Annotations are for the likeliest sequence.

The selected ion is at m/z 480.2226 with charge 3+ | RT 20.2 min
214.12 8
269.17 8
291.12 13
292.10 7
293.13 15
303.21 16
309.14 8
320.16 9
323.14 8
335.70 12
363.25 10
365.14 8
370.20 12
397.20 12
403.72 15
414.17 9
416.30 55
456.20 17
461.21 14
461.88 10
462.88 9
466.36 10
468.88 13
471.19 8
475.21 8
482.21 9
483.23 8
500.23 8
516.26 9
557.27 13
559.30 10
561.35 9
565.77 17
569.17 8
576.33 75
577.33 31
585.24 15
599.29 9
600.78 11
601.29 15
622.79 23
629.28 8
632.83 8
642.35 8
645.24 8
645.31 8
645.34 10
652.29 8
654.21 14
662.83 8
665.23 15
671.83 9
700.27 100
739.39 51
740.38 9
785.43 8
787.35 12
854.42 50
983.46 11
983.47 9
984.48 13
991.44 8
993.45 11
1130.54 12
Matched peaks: 291.12 [b3-H2O]; 293.13 [b5 2+]; 303.21 [y2]; 309.14 [b3]; 370.20 [y5 2+]; 416.30 [y3]; 456.20 [b4]; 483.23 [y7-H2O 2+]; 557.27 [y8-NH3 2+]; 559.30 [y4-NH3]; 565.77 [y8 2+]; 576.33 [y4]; 585.24 [b5]; 622.79 [y9 2+]; 700.27 [b6]; 739.39 [y5]; 854.42 [y6]; 983.46 [y7]; 1130.54 [y8]
Proposed sequence: GHNFEDYC(+57.02)LKR (0.99)
Mods: carbamidomethylation on C8
Molecular formula: C62H91N19O19S
Precursor mass error: +0.0 ppm
Share of listed intensity explained: 53%
Neutral mass: 1437.646 Da
Order not fixed by the main ion series: G1-H2, K10-R11

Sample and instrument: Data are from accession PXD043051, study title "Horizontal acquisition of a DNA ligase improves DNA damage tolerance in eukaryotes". Organism of origin: Adineta vaga. Experimental condition: material: whole animal soluble protein extract. Protease used: trypsin. Tandem mass spectra were obtained on timsTOF Pro.